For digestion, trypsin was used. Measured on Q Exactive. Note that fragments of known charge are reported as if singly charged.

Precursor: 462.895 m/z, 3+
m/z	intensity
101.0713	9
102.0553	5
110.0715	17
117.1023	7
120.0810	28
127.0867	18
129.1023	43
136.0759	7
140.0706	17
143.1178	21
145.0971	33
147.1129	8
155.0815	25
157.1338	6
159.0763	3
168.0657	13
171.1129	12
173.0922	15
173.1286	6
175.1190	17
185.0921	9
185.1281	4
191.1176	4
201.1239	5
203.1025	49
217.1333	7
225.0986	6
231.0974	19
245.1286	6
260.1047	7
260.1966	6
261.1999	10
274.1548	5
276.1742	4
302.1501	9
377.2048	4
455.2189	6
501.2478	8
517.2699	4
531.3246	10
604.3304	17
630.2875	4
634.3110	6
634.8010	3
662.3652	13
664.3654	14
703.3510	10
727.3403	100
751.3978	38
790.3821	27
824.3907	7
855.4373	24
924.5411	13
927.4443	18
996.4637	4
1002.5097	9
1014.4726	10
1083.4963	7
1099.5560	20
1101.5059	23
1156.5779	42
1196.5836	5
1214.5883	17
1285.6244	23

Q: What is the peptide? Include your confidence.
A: TEGPFKPEYYR
Match probability: 0.99

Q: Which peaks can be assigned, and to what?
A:
102.0553 → imm E
120.0810 → imm F
136.0759 → imm Y
175.1190 → y1
203.1025 → a2
231.0974 → b2
302.1501 → GPF internal
501.2478 → y3
630.2875 → y4
634.3110 → y10-H2O^2
634.8010 → y10-NH3^2
727.3403 → y5
855.4373 → y6
1002.5097 → y7
1099.5560 → y8
1156.5779 → y9
1285.6244 → y10